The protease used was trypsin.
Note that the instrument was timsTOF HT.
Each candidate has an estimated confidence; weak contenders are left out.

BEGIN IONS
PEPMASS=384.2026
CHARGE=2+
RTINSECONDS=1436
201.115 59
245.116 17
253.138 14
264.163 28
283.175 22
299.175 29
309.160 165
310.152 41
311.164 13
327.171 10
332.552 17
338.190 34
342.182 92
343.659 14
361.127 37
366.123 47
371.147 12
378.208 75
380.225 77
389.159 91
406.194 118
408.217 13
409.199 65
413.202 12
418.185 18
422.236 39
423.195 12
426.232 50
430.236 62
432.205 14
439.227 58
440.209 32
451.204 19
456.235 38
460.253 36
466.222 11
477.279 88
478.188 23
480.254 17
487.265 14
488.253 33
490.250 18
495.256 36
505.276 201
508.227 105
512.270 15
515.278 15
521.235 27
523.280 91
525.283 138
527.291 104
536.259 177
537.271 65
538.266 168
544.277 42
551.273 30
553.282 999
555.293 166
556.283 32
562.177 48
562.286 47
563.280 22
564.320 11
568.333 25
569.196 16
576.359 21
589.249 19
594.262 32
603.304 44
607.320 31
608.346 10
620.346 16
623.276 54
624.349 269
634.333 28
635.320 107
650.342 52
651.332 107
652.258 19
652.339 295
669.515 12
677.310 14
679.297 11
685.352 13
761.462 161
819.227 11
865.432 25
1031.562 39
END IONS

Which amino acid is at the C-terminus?
Proline (P)

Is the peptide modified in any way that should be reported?
Nope.

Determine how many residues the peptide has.
Length: 7 residues.

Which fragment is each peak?
426.232 -> y4, 523.280 -> y5, 620.346 -> y6, 342.182 -> b3, 439.227 -> b4, 553.282 -> b5, 652.339 -> b6, 409.199 -> y4-NH3, 603.304 -> y6-NH3, 536.259 -> b5-NH3, 634.333 -> b6-H2O, 635.320 -> b6-NH3, 624.349 -> a6, 505.276 -> int(PPPNV)

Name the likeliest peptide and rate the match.
  FPPPNVP (prob. 0.99)